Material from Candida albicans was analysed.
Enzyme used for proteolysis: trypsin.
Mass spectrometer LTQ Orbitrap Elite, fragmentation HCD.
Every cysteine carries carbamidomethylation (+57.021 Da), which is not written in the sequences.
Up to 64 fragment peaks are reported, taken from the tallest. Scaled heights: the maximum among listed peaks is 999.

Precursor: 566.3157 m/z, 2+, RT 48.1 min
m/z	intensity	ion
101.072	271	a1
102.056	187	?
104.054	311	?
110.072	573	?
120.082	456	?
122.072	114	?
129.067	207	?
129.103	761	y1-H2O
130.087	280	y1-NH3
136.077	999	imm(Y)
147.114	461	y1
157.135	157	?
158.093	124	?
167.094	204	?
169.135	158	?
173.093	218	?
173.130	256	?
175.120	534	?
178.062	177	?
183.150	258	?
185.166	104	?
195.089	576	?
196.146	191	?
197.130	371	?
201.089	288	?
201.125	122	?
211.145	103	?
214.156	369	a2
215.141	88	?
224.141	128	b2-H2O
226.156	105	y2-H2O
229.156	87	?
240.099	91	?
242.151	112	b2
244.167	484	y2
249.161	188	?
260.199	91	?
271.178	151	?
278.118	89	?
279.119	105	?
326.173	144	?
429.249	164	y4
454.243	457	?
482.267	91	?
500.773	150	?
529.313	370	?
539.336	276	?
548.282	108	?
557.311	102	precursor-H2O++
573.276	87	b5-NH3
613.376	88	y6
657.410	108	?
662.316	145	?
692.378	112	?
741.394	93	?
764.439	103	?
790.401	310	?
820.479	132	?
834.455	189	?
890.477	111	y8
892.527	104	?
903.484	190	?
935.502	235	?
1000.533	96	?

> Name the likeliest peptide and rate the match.
QLYNAIGQPK
Certainty: 0.99